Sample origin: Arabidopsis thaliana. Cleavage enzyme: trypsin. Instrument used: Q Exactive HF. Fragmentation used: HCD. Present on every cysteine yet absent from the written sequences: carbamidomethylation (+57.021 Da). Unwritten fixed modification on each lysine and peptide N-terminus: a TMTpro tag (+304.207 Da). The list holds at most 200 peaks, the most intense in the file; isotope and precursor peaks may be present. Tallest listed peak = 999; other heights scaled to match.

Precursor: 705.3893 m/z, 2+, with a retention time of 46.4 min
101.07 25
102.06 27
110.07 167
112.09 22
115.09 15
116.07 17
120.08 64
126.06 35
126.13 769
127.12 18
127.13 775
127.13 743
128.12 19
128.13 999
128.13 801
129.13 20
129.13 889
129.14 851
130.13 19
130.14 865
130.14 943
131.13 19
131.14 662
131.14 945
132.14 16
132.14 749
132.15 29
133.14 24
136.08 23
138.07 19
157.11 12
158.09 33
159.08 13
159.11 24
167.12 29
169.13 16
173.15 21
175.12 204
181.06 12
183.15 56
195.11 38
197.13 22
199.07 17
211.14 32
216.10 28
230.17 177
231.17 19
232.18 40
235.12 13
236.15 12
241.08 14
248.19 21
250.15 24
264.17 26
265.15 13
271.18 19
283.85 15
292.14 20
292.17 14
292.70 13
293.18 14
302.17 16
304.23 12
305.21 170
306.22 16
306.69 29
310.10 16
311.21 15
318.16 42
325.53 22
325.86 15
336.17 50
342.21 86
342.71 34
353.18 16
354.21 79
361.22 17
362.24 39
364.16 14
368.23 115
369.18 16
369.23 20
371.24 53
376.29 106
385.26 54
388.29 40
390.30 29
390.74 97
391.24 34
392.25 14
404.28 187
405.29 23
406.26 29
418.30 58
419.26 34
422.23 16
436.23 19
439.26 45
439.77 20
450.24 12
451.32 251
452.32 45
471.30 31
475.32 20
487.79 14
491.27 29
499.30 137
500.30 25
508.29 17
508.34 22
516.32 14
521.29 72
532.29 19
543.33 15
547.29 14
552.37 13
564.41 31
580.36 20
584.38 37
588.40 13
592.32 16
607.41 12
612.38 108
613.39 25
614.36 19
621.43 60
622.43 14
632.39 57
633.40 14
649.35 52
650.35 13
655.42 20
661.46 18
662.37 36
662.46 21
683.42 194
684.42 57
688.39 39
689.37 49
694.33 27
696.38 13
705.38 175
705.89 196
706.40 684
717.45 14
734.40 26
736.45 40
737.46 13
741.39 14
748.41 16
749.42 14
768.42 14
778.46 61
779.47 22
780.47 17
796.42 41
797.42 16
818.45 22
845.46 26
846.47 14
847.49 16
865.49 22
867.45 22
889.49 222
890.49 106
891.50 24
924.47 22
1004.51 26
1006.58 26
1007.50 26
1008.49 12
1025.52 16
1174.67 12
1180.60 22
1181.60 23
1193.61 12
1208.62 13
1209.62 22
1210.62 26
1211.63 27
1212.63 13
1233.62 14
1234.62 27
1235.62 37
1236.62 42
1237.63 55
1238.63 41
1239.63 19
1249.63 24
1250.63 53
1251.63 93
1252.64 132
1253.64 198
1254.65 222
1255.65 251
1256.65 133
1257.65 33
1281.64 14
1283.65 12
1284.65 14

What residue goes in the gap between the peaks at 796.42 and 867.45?
Measured gap 71.03 versus residue mass 71.04: a match to alanine (A).

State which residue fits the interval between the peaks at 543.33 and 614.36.
Subtraction gives 71.03, which matches the residue mass of alanine (A) (71.04).

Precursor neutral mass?
1408.764 Da, from (m/z − 1.00728) × 2.

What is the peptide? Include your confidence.
TDAGFAGTPIR
Reliability: 0.99
Competing matches: none

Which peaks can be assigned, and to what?
y1 175.12
y3 385.26
y5 543.33
y6 614.36
y8 818.45
y9 889.49
y10 1004.51
b1 406.26
b2 521.29
b4 649.35
b5 796.42
b6 867.45
b7 924.47
b8 1025.52
y1-H2O 157.11
y1-NH3 158.09
y2-NH3 271.18
y3-NH3 368.23
b8-H2O 1007.50
a5 768.42
p-H2O++ 696.38
p++ 705.38
immonium R-NH3 112.09
immonium F 120.08
tag ion 305.21
reporter ion 126.13
reporter ion 127.12
reporter ion 127.13
reporter ion 127.13
reporter ion 128.12
reporter ion 128.13
reporter ion 128.13
reporter ion 129.13
reporter ion 129.13
reporter ion 129.14
reporter ion 130.13
reporter ion 130.14
reporter ion 130.14
reporter ion 131.13
reporter ion 131.14
reporter ion 131.14
reporter ion 132.14
reporter ion 132.14
reporter ion 132.15
reporter ion 133.14
tag ion iso1 306.22
y3-NH3 iso1 369.23
b4 iso1 650.35
p++ iso1 705.89
b5 iso1 797.42
y9 iso1 890.49
y9 iso2 891.50

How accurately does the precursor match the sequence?
Taking 705.3890 as the calculated m/z, the error equals +0.4 ppm.

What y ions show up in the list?
y1, y3, y5, y6, y8, y9 and y10.

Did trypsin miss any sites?
No missed cleavages.